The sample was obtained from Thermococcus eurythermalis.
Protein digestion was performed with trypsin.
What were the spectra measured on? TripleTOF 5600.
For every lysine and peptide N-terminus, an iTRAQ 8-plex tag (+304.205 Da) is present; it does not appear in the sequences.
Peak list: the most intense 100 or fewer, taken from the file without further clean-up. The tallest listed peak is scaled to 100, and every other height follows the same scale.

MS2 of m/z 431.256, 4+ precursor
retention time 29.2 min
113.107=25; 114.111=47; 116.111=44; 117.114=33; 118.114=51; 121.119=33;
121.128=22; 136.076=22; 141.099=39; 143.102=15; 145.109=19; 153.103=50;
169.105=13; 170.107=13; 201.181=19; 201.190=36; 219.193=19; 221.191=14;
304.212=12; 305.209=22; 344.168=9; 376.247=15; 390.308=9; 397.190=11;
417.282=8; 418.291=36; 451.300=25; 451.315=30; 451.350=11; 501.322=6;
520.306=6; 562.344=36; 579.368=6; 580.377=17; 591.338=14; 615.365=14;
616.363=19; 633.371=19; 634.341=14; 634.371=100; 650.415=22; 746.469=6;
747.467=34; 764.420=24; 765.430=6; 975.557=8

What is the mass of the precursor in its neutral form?
A neutral mass of 1720.995 Da follows from (m/z − 1.00728) × 4.

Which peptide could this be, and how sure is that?
ITDIPMPAQK, very high

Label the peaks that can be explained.
reporter = 113.107 | reporter = 114.111 | reporter = 116.111 | reporter = 117.114 | reporter = 118.114 | reporter = 121.119 | tag ion = 305.209 | a1 = 390.308 | int. PMPA = 397.190 | b1 = 418.291 | y1 = 451.315 | b2-H2O = 501.322 | y2-NH3 = 562.344 | y2 = 579.368 | b3-H2O = 616.363 | y3-NH3 = 633.371 | b3 = 634.371 | y3 = 650.415 | b4 = 747.467 | b6 = 975.557

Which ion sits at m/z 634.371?
That's b3 at m/z 634.371, in other words the first 3 residues (ITD), charge 1+.

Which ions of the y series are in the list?
y1, y2 and y3.

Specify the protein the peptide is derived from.
5'-deoxynucleotidase (TEU_00090, A0A097QQU9), residues 74 to 83.